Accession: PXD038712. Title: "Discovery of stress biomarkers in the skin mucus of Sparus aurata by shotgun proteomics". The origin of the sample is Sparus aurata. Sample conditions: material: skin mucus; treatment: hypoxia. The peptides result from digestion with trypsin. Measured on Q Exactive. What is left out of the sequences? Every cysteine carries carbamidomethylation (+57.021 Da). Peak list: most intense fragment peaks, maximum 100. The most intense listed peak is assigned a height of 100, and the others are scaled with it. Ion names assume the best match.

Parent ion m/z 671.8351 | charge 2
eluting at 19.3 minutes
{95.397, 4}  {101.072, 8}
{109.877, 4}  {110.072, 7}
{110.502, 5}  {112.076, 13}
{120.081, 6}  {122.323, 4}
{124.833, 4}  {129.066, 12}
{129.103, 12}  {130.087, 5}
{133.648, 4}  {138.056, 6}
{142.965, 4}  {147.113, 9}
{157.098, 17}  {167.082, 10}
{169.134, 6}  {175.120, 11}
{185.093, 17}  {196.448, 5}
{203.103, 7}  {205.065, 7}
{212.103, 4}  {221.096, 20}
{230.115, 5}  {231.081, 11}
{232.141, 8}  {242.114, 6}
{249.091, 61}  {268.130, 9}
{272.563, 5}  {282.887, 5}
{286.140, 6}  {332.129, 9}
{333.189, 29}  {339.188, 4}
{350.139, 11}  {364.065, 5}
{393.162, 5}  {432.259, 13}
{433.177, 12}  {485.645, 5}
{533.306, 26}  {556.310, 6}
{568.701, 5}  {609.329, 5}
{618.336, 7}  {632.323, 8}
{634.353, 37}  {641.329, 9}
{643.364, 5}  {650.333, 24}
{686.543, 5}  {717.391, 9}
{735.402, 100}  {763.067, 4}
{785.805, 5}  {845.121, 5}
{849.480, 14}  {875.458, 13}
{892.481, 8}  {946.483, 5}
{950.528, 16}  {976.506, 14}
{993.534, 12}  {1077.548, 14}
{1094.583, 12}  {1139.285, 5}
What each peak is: 175.120 [y(1) +R], 232.141 [y(2) +G], 333.189 [y(3) +T], 432.259 [y(4) +V], 533.306 [y(5) +T], 634.353 [y(6) +T], 735.402 [y(7) +T], 892.481 [y(8) +R(cit)], 993.534 [y(9) +T], 1094.583 [y(10) +T], 249.091 [b(2) +M(ox)T], 350.139 [b(3) +T], 717.391 [y(7)-H2O], 875.458 [y(8)-NH3], 976.506 [y(9)-NH3], 1077.548 [y(10)-NH3], 185.093 [b(2)-CH4SO], 231.081 [b(2)-H2O], 286.140 [b(3)-CH4SO], 332.129 [b(3)-H2O], 433.177 [b(4)-H2O], 946.483 [b(9)-CH4SO], 221.096 [a(2)], 203.103 [internal TT]
Shortlist:
  M(ox)TTTR(cit)TTTVTGR	0.90
Mods: oxidation on M1 and citrullination on R5
Molecular formula: C52H95N17O22S
Monoisotopic mass: 1341.6558 Da
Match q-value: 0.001
Protein match: Desmoplakin b (LOC115591463, A0A671W225)
Observed mass: 1341.656 Da
Stretches of unproven order: M1-T2